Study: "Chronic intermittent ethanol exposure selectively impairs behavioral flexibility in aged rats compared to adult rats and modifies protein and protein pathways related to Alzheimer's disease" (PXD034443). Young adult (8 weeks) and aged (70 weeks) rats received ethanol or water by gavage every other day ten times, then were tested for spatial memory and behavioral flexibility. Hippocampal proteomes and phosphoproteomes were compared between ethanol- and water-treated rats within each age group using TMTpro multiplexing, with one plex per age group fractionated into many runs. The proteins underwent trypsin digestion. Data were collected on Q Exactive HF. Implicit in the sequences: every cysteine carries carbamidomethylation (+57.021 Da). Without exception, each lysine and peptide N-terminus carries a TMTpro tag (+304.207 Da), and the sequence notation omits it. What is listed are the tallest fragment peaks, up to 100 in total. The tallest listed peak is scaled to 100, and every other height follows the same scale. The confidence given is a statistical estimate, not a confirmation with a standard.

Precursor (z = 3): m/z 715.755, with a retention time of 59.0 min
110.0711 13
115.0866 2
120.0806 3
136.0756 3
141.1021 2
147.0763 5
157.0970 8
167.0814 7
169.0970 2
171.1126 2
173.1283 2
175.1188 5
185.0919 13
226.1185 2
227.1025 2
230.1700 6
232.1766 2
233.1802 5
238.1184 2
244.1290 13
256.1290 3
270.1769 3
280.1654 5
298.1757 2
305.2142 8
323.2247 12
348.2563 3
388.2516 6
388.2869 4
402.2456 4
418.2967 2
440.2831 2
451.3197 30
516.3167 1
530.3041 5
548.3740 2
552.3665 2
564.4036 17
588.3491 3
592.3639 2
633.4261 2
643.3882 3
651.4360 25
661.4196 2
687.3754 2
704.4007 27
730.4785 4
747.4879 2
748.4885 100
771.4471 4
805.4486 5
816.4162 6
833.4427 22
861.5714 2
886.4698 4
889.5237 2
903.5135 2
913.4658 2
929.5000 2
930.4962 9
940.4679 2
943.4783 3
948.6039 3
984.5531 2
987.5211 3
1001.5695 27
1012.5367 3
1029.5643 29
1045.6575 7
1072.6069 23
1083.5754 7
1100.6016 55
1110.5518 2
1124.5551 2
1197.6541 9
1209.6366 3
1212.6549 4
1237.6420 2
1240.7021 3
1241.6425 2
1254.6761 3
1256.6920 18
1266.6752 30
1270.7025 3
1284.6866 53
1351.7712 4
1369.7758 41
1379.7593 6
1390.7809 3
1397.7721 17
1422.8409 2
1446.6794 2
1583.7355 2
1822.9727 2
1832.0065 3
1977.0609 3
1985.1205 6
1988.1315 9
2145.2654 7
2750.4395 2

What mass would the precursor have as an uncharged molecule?
2144.243 Da, from (m/z − 1.00728) × 3.

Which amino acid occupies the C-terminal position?
That is lysine (K).

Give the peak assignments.
451.3197,y_1
564.4036,y_2
651.4360,y_3
748.4885,y_4
861.5714,y_5
948.6039,y_6
1045.6575,y_7
704.4007,b_3
833.4427,b_4
930.4962,b_5
1029.5643,b_6
1100.6016,b_7
1197.6541,b_8
1284.6866,b_9
1397.7721,b_10
633.4261,y_3-H2O
730.4785,y_4-H2O
687.3754,b_3-NH3
816.4162,b_4-NH3
913.4658,b_5-NH3
1012.5367,b_6-NH3
1083.5754,b_7-NH3
1266.6752,b_9-H2O
1379.7593,b_10-H2O
805.4486,a_4
1001.5695,a_6
1072.6069,a_7
1256.6920,a_9
1369.7758,a_10
141.1021,internal AP-CO
157.0970,internal PS-CO
167.0814,internal PS-H2O
169.0970,internal AP
171.1126,internal VA
185.0919,internal PS
227.1025,internal EP
238.1184,internal APS-H2O
256.1290,internal APS
280.1654,internal PSI-H2O
298.1757,internal PSI
305.2142,cleaved tag

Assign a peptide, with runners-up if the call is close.
RQDEPVAPSIPSLK
Confidence: 99%
Also possible: nothing close